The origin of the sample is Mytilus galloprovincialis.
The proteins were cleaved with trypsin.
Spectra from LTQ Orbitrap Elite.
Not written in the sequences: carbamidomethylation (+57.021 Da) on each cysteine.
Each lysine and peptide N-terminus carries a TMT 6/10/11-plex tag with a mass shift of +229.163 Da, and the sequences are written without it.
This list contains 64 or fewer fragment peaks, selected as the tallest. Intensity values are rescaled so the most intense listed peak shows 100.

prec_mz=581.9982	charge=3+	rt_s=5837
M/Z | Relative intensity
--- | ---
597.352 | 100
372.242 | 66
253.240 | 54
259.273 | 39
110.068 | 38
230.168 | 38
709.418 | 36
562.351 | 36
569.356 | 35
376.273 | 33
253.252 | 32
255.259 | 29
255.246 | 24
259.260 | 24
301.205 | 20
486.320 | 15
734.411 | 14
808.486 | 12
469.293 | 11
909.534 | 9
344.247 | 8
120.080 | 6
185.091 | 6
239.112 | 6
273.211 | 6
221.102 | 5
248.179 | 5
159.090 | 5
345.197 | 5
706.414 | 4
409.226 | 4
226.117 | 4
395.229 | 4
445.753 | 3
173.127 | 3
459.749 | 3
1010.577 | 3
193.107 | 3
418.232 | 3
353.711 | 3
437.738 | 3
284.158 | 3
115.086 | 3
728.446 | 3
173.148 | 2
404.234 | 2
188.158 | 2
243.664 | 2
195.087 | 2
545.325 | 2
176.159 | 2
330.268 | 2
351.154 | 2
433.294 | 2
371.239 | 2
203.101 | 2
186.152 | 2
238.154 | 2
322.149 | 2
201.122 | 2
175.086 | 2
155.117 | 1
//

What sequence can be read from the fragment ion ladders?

The precursor at m/z 581.9982, charge 3+, has a neutral mass of 1742.973 Da.

The y ladder begins at 19.018 (water plus a proton) and is read from the C-terminus:
y1 376.273: +357.255 = K(+229.16)
y2 562.351: +186.078 = W
y3 709.418: +147.067 = F
y4 808.486: +99.068 = V
y5 909.534: +101.048 = T
y6 1010.577: +101.043 = T
MH+ - last y ion: 733.40 = an unassigned stretch

Reading the b ions from the N-terminus, with a proton (1.007) as the start:
b1 301.205: +300.198 = A with the terminal +229.16
b2 372.242: +71.037 = A
b3 469.293: +97.051 = P
b4 597.352: +128.059 = Q
b5 734.411: +137.059 = H

With a calculated mass of 1742.987 Da, AAPQHTTVFWK is the matched peptide.

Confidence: high, 99%
Fragment assignments: y1 at 376.273, y2 at 562.351, y3 at 709.418, y4 at 808.486, y5 at 909.534, y6 at 1010.577, b1 at 301.205, b2 at 372.242, b3 at 469.293, b4 at 597.352, b5 at 734.411, b6(2+) at 418.232, y2-NH3 at 545.325, b6-H2O(2+) at 409.226, b7-H2O(2+) at 459.749, a1 at 273.211, a2 at 344.247, a4 at 569.356, a5 at 706.414, TV-CO internal at 173.127, TT-H2O internal at 185.091, TV internal at 201.122, TT internal at 203.101, HT-H2O internal at 221.102, PQ internal at 226.117, HT internal at 239.112, imm(F) at 120.080, imm(W) at 159.090, cleaved tag at 230.168